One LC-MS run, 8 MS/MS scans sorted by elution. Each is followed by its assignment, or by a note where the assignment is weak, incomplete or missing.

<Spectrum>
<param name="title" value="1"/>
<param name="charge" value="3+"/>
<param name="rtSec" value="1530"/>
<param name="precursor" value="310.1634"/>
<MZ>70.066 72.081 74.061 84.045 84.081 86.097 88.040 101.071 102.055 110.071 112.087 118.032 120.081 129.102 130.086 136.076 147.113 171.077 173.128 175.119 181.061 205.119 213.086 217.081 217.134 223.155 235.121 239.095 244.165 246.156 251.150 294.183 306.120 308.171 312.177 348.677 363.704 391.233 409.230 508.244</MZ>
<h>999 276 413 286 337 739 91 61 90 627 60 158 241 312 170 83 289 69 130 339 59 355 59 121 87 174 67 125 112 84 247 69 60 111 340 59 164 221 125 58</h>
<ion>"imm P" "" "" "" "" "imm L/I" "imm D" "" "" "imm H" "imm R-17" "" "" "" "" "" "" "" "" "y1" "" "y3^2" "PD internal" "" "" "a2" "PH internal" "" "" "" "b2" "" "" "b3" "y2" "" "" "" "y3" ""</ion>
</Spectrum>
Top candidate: HLGPDPHR - highly likely, 90%
Calculated monoisotopic mass: 927.4675 Da
Protein: Dihydropyrimidinase-related protein 2 (Dpysl2, A0AAQ4VMY7)

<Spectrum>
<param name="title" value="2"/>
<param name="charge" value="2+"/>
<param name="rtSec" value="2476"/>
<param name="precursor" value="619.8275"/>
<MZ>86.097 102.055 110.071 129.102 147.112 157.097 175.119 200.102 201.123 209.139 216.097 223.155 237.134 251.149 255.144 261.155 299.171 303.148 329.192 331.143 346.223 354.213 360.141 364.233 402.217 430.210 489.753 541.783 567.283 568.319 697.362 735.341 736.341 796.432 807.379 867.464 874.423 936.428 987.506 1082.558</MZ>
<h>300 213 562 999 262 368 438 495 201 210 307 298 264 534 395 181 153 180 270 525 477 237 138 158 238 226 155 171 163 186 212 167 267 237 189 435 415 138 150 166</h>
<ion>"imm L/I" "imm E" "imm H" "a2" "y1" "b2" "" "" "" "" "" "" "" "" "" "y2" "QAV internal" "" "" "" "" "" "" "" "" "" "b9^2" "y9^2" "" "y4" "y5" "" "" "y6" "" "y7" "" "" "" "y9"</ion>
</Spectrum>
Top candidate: GVSQAVEH[Carbamidomethyl]INK - more likely than not, 75% or other - less likely, 25%

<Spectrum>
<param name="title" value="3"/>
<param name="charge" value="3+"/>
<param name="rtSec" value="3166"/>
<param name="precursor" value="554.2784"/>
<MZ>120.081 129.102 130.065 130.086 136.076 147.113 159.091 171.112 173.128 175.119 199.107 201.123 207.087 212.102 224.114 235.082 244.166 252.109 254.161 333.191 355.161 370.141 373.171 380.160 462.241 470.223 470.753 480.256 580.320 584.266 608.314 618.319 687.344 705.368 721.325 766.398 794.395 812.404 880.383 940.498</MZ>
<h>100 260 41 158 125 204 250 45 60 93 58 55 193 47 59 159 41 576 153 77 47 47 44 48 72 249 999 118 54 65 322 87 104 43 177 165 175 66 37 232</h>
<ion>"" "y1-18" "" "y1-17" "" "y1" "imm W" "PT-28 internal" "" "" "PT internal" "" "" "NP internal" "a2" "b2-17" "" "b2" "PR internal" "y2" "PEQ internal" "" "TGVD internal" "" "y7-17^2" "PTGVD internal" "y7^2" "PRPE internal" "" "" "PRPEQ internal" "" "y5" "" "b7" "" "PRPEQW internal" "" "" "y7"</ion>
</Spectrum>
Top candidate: HNPTGVDPRPEQWK - highly likely, 90%
Calculated monoisotopic mass: 1659.8118 Da
Protein: Aspartate aminotransferase, mitochondrial (Got2, P05202)

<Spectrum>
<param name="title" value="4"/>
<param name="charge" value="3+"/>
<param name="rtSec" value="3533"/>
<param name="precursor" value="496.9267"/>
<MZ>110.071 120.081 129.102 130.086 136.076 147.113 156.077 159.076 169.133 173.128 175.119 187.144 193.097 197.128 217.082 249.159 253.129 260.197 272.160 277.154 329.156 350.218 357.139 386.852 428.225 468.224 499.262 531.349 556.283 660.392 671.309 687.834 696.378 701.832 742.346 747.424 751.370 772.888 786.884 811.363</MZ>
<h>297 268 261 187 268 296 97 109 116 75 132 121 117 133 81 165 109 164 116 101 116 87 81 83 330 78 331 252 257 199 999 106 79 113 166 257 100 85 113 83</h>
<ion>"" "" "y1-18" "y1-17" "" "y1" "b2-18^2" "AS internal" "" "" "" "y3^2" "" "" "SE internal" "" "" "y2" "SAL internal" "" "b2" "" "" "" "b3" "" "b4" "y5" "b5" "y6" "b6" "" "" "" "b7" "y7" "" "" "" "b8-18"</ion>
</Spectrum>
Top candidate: [Carbamidomethyl]-RDVAGDASESALLK - more likely than not, 70% or other - less likely, 30%

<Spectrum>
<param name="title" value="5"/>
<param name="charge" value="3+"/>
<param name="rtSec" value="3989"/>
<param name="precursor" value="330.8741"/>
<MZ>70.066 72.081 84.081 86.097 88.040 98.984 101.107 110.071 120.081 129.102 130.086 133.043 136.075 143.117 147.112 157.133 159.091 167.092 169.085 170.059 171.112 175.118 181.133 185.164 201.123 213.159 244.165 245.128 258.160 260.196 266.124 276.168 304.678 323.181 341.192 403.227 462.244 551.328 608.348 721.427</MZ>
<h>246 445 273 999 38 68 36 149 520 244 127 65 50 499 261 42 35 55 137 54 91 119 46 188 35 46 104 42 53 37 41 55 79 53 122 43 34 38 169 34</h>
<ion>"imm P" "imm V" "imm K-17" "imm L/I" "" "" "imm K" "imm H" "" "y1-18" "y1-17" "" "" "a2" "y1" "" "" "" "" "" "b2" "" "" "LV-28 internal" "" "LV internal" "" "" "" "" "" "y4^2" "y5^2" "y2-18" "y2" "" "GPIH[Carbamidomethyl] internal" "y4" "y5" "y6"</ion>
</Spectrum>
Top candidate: GLVLGPIH[Carbamidomethyl]K - highly likely, 90%
Calculated monoisotopic mass: 989.6022 Da
Protein: Amino acid transporter heavy chain SLC3A2 (Slc3a2, P10852)

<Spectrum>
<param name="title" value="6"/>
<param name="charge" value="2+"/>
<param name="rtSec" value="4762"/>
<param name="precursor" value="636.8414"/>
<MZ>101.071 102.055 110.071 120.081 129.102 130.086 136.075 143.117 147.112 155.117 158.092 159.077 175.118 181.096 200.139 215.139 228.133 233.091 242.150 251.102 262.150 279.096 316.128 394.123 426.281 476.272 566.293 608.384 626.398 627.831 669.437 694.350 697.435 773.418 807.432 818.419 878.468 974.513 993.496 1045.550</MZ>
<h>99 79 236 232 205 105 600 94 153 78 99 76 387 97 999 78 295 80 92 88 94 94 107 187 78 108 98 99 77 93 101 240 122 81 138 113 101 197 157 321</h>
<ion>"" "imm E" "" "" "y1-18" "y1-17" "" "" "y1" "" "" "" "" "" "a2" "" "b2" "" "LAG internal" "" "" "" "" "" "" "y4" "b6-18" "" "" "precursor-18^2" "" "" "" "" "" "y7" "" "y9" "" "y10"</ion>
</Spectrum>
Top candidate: [Carbamidomethyl]-GLAGVENVSELK - less likely, 35% or other - more likely than not, 65%

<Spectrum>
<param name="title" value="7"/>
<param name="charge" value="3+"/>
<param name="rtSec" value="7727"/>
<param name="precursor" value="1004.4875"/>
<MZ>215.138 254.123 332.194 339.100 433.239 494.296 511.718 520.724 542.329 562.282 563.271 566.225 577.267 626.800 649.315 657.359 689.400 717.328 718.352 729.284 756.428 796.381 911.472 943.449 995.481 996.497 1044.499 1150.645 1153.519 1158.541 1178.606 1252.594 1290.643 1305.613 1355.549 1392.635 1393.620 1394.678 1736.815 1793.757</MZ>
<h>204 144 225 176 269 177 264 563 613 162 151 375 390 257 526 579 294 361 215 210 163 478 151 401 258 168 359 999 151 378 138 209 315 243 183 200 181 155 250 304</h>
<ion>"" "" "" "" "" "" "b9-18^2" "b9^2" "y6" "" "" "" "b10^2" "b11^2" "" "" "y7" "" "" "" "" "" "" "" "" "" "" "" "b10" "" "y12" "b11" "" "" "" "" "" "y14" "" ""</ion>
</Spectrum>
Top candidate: EASHYSIHDIVLSYN[Deamidated]TSDSTVFPGAVAK via the M+2 peak - highly likely, 90%
Calculated monoisotopic mass: 3008.4403 Da
Protein: Lysosome-associated membrane glycoprotein 2 (Lamp2, P17047)

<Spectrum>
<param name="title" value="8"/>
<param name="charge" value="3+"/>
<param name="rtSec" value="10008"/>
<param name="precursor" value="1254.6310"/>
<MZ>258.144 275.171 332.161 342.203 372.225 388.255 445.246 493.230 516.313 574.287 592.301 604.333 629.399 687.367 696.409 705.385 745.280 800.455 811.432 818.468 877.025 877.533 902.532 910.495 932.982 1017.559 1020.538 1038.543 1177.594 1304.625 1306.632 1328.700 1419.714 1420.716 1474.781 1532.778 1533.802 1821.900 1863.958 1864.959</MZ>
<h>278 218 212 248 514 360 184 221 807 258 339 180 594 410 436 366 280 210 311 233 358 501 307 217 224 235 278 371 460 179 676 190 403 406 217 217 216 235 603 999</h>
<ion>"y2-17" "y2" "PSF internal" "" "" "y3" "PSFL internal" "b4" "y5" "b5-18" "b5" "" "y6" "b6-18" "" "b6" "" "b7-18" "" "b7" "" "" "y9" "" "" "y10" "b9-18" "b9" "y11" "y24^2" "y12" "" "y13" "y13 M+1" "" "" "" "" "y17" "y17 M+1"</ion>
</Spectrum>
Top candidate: TLYDVILYGLPEC[Carbamidomethyl]TEGAPSFLLEC[Carbamidomethyl]DSSVLGALQK via the M+3 peak - almost certain, 99%
Calculated monoisotopic mass: 3757.8471 Da
Protein: Iron-sulfur cluster assembly factor IBA57, mitochondrial (Iba57, Q8CAK1)

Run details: This one is from Mus musculus. Sample conditions: genotype: wild type. Protein digestion was performed with trypsin. Note that the data were acquired on Q Exactive Plus with HCD fragmentation.